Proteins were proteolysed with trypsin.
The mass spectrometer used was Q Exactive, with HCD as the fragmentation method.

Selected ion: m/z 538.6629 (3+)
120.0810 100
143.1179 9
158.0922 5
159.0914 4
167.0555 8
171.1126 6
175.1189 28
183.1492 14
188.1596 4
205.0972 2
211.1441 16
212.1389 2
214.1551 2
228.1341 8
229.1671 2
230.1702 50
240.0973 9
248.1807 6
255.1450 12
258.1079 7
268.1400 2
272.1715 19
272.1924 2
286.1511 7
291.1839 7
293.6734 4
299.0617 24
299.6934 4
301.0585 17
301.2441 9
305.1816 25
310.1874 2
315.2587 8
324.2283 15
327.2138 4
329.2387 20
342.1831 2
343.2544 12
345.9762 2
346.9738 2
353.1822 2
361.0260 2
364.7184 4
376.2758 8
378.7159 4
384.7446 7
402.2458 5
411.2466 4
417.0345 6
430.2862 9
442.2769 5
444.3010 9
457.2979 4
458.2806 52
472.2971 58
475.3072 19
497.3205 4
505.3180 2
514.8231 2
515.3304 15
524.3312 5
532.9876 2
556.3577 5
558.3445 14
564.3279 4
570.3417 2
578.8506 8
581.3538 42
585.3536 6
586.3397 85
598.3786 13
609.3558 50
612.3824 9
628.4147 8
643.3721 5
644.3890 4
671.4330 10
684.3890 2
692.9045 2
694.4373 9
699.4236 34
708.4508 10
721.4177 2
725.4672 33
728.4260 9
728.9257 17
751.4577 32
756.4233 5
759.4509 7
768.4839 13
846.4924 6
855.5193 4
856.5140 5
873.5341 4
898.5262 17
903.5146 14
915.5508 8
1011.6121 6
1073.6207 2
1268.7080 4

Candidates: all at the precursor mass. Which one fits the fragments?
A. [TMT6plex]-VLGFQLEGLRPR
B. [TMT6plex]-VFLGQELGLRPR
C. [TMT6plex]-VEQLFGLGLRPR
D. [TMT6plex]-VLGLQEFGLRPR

C fits best.

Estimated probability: 99%
Explained peaks:
m/z 120.0810: imm F
m/z 143.1179: internal GL-CO
m/z 158.0922: y1-NH3
m/z 171.1126: internal GL
m/z 175.1189: y1
m/z 205.0972: internal FG
m/z 228.1341: internal GLG
m/z 230.1702: whole tag
m/z 240.0973: internal EQ-H2O
m/z 255.1450: y2-NH3
m/z 258.1079: internal EQ
m/z 272.1715: y2
m/z 299.6934: y5^2
m/z 301.2441: a1
m/z 327.2138: internal GLR
m/z 329.2387: b1
m/z 384.7446: y7^2
m/z 411.2466: y3-NH3
m/z 430.2862: a2
m/z 458.2806: b2
m/z 514.8231: y9^2
m/z 524.3312: y4-NH3
m/z 532.9876: prec-NH3^3
m/z 558.3445: a3
m/z 570.3417: y10-NH3^2
m/z 578.8506: y10^2
m/z 581.3538: y5-NH3
m/z 586.3397: b3
m/z 598.3786: y5
m/z 643.3721: y11^2
m/z 671.4330: a4
m/z 694.4373: y6-NH3
m/z 699.4236: b4
m/z 751.4577: y7-NH3
m/z 768.4839: y7
m/z 846.4924: b5
m/z 898.5262: y8-NH3
m/z 903.5146: b6
m/z 915.5508: y8
m/z 1011.6121: y9-NH3
m/z 1073.6207: b8
m/z 1268.7080: y11-NH3
Likely also present: [TMT6plex]-IEHFMPLLVQR [z=3] - y3 402.2458, b2 472.2971, y4 515.3304, b3 609.3558, y5 628.4147, y6 725.4672, b4 756.4233